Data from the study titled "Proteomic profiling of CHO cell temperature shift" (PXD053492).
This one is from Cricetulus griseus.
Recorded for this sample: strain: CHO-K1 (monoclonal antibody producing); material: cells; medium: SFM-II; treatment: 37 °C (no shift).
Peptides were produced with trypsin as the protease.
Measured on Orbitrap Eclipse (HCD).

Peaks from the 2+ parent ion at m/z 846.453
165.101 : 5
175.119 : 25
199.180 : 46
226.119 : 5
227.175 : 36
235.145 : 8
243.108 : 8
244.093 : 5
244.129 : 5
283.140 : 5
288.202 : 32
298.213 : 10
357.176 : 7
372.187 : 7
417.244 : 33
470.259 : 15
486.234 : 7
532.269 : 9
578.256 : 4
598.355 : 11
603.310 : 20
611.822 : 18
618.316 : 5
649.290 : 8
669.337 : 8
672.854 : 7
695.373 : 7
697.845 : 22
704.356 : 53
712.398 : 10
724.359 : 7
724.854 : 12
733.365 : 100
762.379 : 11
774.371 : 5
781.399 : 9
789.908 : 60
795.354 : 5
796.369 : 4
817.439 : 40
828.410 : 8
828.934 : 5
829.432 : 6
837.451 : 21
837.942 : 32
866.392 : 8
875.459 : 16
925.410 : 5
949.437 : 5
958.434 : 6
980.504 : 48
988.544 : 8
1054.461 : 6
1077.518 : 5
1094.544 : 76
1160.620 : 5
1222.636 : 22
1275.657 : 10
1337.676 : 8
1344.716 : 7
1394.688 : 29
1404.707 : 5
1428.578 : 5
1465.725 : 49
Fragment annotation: 175.12 [y1 +R] | 288.20 [y2 +L] | 417.24 [y3 +E] | 532.27 [y4 +D] | 603.31 [y5 +A] | 704.36 [y6 +T] | 817.44 [y7 +I] | 980.50 [y8 +Y] | 1094.54 [y9 +N] | 1222.64 [y10 +K] | 611.82 [y10 2+] | 1337.68 [y11 +D] | 669.34 [y11 2+] | 1394.69 [y12 +G] | 697.85 [y12 2+] | 1465.73 [y13 +A] | 733.37 [y13 2+] | 789.91 [y14 2+ +L] | 227.18 [b2 +IL] | 298.21 [b3 +A] | 470.26 [b5 +GD] | 598.36 [b6 +K] | 712.40 [b7 +N] | 875.46 [b8 +Y] | 988.54 [b9 +I] | 1160.62 [b11 +TA] | 1275.66 [b12 +D] | 1404.71 [b13 +E] | 1077.52 [y9-NH3] | 724.36 [y13-H2O 2+] | 724.85 [y13-NH3 2+] | 781.40 [y14-NH3 2+] | 695.37 [b7-NH3] | 199.18 [a2] | 837.45 [p-H2O 2+] | 837.94 [p-NH3 2+] | 244.09 [internal AGD] | 244.13 [internal DK] | 357.18 [internal LAGD] | 372.19 [internal AGDK]
Proposed sequence: ILAGDKNYITADELR
Probability: 0.99
Chemical formula: C74H122N20O25 | Theoretical neutral mass: 1690.8890 Da | Intensity explained: 86% | Bond coverage: 14 of 14 | Observed mass: 1690.891 Da | Order not shown by the fragments: none